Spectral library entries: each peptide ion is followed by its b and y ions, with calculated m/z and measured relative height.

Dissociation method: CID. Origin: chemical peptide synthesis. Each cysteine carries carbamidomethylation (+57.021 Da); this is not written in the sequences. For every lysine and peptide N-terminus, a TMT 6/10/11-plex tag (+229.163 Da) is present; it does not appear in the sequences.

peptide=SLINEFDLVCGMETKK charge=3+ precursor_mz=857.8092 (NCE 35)
317.202 (I=11) <b1+>
367.270 (I=27) <y2++>
376.276 (I=41) <y1+>
417.794 (I=14) <y3++>
430.286 (I=18) <b2+>
482.316 (I=5) <y4++>
543.370 (I=32) <b3+>
547.836 (I=7) <y5++>
576.347 (I=18) <y6++>
656.362 (I=45) <y7++>
657.413 (I=18) <b4+>
705.896 (I=23) <y8++>
733.534 (I=9) <y2+>
762.438 (I=100) <y9++>
786.456 (I=32) <b5+>
819.952 (I=9) <y10++>
834.581 (I=23) <y3+>
893.486 (I=20) <y11++>
933.524 (I=9) <b6+>
958.007 (I=14) <y12++>
963.624 (I=11) <y4+>
1015.029 (I=39) <y13++>
1048.551 (I=66) <b7+>
1071.571 (I=25) <y14++>
1094.664 (I=7) <y5+>
1098.576 (I=18) <b15++>
1128.113 (I=11) <y15++>
1151.686 (I=16) <y6+>
1161.635 (I=20) <b8+>
1260.704 (I=18) <b9+>
1311.717 (I=30) <y7+>
1410.785 (I=7) <y8+>
1420.734 (I=5) <b10+>
1477.756 (I=2) <b11+>
1737.839 (I=5) <b13+>

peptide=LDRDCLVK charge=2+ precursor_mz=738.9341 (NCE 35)
343.254 (I=3) <b1+>
365.208 (I=2) <b4++>
374.733 (I=2) <y4++>
376.276 (I=47) <y1+>
445.224 (I=1) <b5++>
458.281 (I=30) <b2+>
475.344 (I=14) <y2+>
501.766 (I=11) <b6++>
510.297 (I=86) <y6++>
551.300 (I=4) <b7++>
567.811 (I=4) <y7++>
588.428 (I=9) <y3+>
614.382 (I=16) <b3+>
729.409 (I=100) <b4+>
748.459 (I=44) <y4+>
863.486 (I=22) <y5+>
889.440 (I=3) <b5+>
1002.524 (I=10) <b6+>
1019.587 (I=28) <y6+>
1101.592 (I=31) <b7+>
1134.614 (I=3) <y7+>

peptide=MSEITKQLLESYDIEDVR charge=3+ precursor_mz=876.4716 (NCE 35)
274.187 (I=18) <y2+>
361.211 (I=2) <b1+>
389.214 (I=2) <y3+>
448.243 (I=1) <b2+>
574.841 (I=4) <b6++>
577.285 (I=6) <b3+>
631.341 (I=17) <y5+>
638.870 (I=13) <b7++>
690.369 (I=3) <b4+>
695.412 (I=23) <b8++>
746.368 (I=2) <y6+>
751.954 (I=21) <b9++>
791.417 (I=2) <b5+>
816.476 (I=30) <b10++>
859.992 (I=5) <b11++>
909.431 (I=2) <y7+>
918.999 (I=1) <y13++>
941.523 (I=3) <b12++>
969.523 (I=3) <y14++>
996.463 (I=8) <y8+>
999.037 (I=64) <b13++>
1026.065 (I=5) <y15++>
1055.579 (I=8) <b14++>
1090.586 (I=1) <y16++>
1120.100 (I=9) <b15++>
1125.506 (I=6) <y9+>
1134.102 (I=7) <y17++>
1148.675 (I=1) <b6+>
1177.614 (I=100) <b16++>
1227.148 (I=3) <b17++>
1238.590 (I=9) <y10+>
1276.734 (I=1) <b7+>
1351.674 (I=2) <y11+>
1389.818 (I=1) <b8+>
1479.733 (I=1) <y12+>
1502.902 (I=1) <b9+>

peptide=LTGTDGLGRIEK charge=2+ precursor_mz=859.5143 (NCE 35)
343.254 (I=9) <b1+>
376.276 (I=17) <y1+>
444.302 (I=6) <b2+>
501.323 (I=47) <b3+>
505.318 (I=3) <y2+>
550.817 (I=2) <b9++>
558.832 (I=5) <y8++>
602.371 (I=3) <b4+>
618.402 (I=6) <y3+>
671.880 (I=9) <b11++>
688.391 (I=5) <y11++>
717.398 (I=100) <b5+>
774.503 (I=6) <y4+>
831.525 (I=9) <y5+>
887.504 (I=6) <b7+>
944.609 (I=3) <y6+>
1001.630 (I=100) <y7+>
1100.626 (I=3) <b9+>
1116.657 (I=3) <y8+>
1213.710 (I=2) <b10+>
1274.727 (I=9) <y10+>
1342.753 (I=14) <b11+>
1375.774 (I=6) <y11+>

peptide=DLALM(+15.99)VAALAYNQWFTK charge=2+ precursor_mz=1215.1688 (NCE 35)
345.197 (I=11) <b1+>
376.276 (I=21) <y1+>
458.281 (I=21) <b2+>
477.323 (I=26) <y2+>
529.318 (I=47) <b3+>
624.392 (I=37) <y3+>
642.402 (I=58) <b4+>
643.840 (I=26) <y8++>
789.438 (I=42) <b5+>
810.471 (I=37) <y4+>
888.506 (I=47) <b6+>
938.530 (I=21) <y5+>
959.543 (I=58) <b7+>
1030.580 (I=68) <b8+>
1052.573 (I=58) <y6+>
1143.665 (I=74) <b9+>
1286.673 (I=100) <y8+>
1377.765 (I=11) <b11+>
1399.757 (I=47) <y9+>
1470.794 (I=47) <y10+>
1491.808 (I=5) <b12+>
1541.831 (I=37) <y11+>
1619.866 (I=11) <b13+>
1640.900 (I=21) <y12+>
1787.935 (I=5) <y13+>
1805.946 (I=5) <b14+>

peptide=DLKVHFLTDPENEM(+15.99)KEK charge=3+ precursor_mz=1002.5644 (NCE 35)
345.197 (I=2) <b1+>
376.276 (I=6) <y1+>
505.318 (I=2) <y2+>
526.337 (I=6) <b5++>
599.871 (I=6) <b6++>
626.852 (I=4) <y6++>
656.413 (I=6) <b7++>
706.937 (I=8) <b8++>
739.900 (I=100) <y8++>
764.450 (I=52) <b9++>
797.413 (I=4) <y9++>
815.539 (I=8) <b3+>
862.576 (I=2) <y3+>
877.498 (I=4) <b11++>
904.479 (I=2) <y11++>
914.608 (I=10) <b4+>
934.520 (I=4) <b12++>
978.013 (I=4) <y12++>
1046.543 (I=4) <y13++>
1051.666 (I=4) <b5+>
1096.077 (I=4) <y14++>
1198.735 (I=4) <b6+>
1252.697 (I=4) <y6+>
1311.819 (I=4) <b7+>
1315.709 (I=6) <b16++>
1331.248 (I=2) <y16++>
1478.792 (I=16) <y8+>
1527.894 (I=58) <b9+>

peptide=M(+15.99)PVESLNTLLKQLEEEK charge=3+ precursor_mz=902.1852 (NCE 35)
376.276 (I=10) <y1+>
377.206 (I=10) <b1+>
737.948 (I=10) <y8++>
763.404 (I=10) <y4+>
851.005 (I=20) <b11++>
876.488 (I=10) <y5+>
1002.093 (I=20) <y13++>
1004.546 (I=10) <y6+>
1036.097 (I=20) <b14++>
1100.619 (I=10) <b15++>
1165.140 (I=100) <b16++>

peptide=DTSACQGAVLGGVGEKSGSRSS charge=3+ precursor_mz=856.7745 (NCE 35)
345.197 (I=30) <b1+>
436.215 (I=4) <y4+>
446.245 (I=14) <b2+>
469.267 (I=32) <y7++>
493.237 (I=11) <y5+>
533.277 (I=25) <b3+>
533.788 (I=4) <y8++>
562.299 (I=16) <y9++>
580.269 (I=18) <y6+>
604.314 (I=45) <b4+>
611.833 (I=9) <y10++>
640.344 (I=21) <y11++>
668.855 (I=30) <y12++>
725.397 (I=50) <y13++>
764.345 (I=32) <b5+>
774.931 (I=32) <y14++>
810.449 (I=16) <y15++>
838.960 (I=36) <y16++>
892.403 (I=25) <b6+>
902.989 (I=16) <y17++>
937.526 (I=27) <y7+>
949.425 (I=27) <b7+>
983.005 (I=21) <y18++>
995.027 (I=20) <b16++>
1018.523 (I=32) <y19++>
1020.462 (I=79) <b8+>
1038.543 (I=14) <b17++>
1062.039 (I=39) <y20++>
1066.569 (I=12) <y8+>
1110.570 (I=9) <b19++>
1112.563 (I=100) <y21++>
1119.530 (I=55) <b9+>
1123.590 (I=46) <y9+>
1188.621 (I=9) <b20++>
1222.659 (I=11) <y10+>
1232.614 (I=23) <b10+>
1279.680 (I=20) <y11+>
1289.636 (I=11) <b11+>
1336.702 (I=64) <y12+>
1346.657 (I=7) <b12+>
1445.726 (I=7) <b13+>
1449.786 (I=34) <y13+>
1502.747 (I=4) <b14+>
1548.854 (I=7) <y14+>
1619.891 (I=2) <y15+>
1631.790 (I=11) <b15+>
1676.913 (I=5) <y16+>

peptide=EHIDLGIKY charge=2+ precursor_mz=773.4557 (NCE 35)
359.213 (I=23) <b1+>
469.281 (I=1) <y6++>
496.272 (I=28) <b2+>
504.290 (I=2) <b7++>
539.339 (I=25) <y2+>
594.353 (I=11) <y8++>
609.356 (I=22) <b3+>
652.423 (I=9) <y3+>
682.919 (I=39) <b8++>
709.445 (I=31) <y4+>
724.383 (I=100) <b4+>
822.529 (I=90) <y5+>
837.467 (I=17) <b5+>
894.488 (I=10) <b6+>
937.556 (I=40) <y6+>
1007.572 (I=14) <b7+>
1050.640 (I=18) <y7+>
1187.699 (I=25) <y8+>

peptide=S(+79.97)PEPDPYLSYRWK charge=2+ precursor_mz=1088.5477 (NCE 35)
376.276 (I=7) <y1+>
397.169 (I=8) <b1+>
562.355 (I=2) <y2+>
623.264 (I=11) <b3+>
671.379 (I=12) <y8++>
718.456 (I=3) <y3+>
720.317 (I=1) <b4+>
728.893 (I=5) <y9++>
777.419 (I=3) <y10++>
835.344 (I=49) <b5+>
841.941 (I=2) <y11++>
881.519 (I=8) <y4+>
890.467 (I=16) <y12++>
900.913 (I=73) <b12++>
932.396 (I=3) <b6+>
968.552 (I=6) <y5+>
1208.544 (I=2) <b8+>
1295.576 (I=2) <b9+>
1341.752 (I=100) <y8+>
1553.831 (I=13) <y10+>
1779.927 (I=12) <y12+>
1800.820 (I=1) <b12+>

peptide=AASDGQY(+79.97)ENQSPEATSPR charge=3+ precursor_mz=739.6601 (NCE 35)
272.172 (I=14) <y2+>
301.207 (I=2) <b1+>
359.204 (I=47) <y3+>
372.244 (I=5) <b2+>
379.196 (I=16) <y7++>
422.712 (I=10) <y8++>
459.276 (I=6) <b3+>
460.251 (I=21) <y4+>
486.741 (I=7) <y9++>
531.289 (I=19) <y5+>
543.762 (I=14) <y10++>
574.303 (I=15) <b4+>
608.284 (I=6) <y11++>
631.325 (I=7) <b5+>
660.331 (I=16) <y6+>
729.798 (I=8) <y12++>
757.384 (I=100) <y7+>
759.383 (I=27) <b6+>
793.828 (I=3) <y13++>
822.339 (I=3) <y14++>
844.416 (I=69) <y8+>
923.368 (I=4) <y16++>
972.474 (I=10) <y9+>
1002.413 (I=24) <b7+>
1086.517 (I=6) <y10+>
1131.456 (I=16) <b8+>
1215.560 (I=4) <y11+>
1245.499 (I=6) <b9+>
1373.557 (I=11) <b10+>
1460.589 (I=16) <b11+>

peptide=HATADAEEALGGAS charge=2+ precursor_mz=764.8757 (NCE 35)
367.229 (I=1) <b1+>
404.214 (I=3) <y5+>
438.266 (I=1) <b2+>
463.232 (I=5) <b7++>
475.251 (I=2) <y6+>
527.754 (I=19) <b8++>
539.314 (I=1) <b3+>
563.272 (I=88) <b9++>
604.294 (I=1) <y7+>
610.351 (I=7) <b4+>
619.814 (I=19) <b10++>
648.325 (I=37) <b11++>
676.836 (I=100) <b12++>
712.354 (I=53) <b13++>
725.378 (I=7) <b5+>
733.336 (I=13) <y8+>
796.415 (I=4) <b6+>
804.373 (I=1) <y9+>
925.458 (I=5) <b7+>
1054.500 (I=6) <b8+>
1125.537 (I=10) <b9+>
1238.621 (I=6) <b10+>